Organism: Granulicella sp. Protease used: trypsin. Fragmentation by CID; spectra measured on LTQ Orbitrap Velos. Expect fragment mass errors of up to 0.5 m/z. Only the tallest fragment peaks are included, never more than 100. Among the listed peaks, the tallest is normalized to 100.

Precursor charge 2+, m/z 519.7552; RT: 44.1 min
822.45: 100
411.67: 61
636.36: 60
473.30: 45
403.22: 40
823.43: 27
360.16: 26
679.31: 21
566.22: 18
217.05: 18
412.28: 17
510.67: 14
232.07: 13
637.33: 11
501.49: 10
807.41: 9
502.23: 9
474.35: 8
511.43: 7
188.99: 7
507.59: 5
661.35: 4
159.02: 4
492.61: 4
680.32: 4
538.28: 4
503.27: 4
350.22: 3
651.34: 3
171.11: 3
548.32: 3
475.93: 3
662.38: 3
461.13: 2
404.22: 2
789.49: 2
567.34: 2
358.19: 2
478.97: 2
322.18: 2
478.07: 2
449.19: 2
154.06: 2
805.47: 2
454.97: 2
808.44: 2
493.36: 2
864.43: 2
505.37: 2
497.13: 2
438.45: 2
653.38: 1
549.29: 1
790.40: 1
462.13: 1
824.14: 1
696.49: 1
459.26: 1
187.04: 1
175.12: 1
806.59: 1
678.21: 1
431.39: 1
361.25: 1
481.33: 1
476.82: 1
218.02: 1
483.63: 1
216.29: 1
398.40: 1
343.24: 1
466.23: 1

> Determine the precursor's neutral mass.
The neutral mass is 1037.496 Da, from (m/z − 1.00728) × 2.

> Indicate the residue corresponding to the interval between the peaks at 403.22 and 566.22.
Gap of 163.00 observed, consistent with residue mass 163.06 for tyrosine (Y).

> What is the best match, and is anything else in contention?
1) SEWYLQGR [0.99]

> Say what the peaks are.
y6 at 822.45, y6++ at 411.67, y5 at 636.36, y4 at 473.30, b3 at 403.22, y6 isotope at 823.43, y3 at 360.16, b5 at 679.31, b4 at 566.22, b2 at 217.05, precursor-H2O++ at 510.67, y2 at 232.07, y5 isotope at 637.33, b6 at 807.41, y4 isotope at 474.35, b5-H2O at 661.35, immonium W at 159.02, b5 isotope at 680.32, a4 at 538.28, a5 at 651.34, b4-H2O at 548.32, b3 isotope at 404.22, b6-H2O at 789.49, b4 isotope at 567.34, b6 isotope at 808.44, y3 isotope at 361.25

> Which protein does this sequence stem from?
Small ribosomal subunit protein uS3 (rpsC, A0A7W8E2E5, Granulicella aggregans), residues 164 to 171 (shared; other genes: 1).

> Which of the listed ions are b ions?
b2, b3, b4, b5 and b6.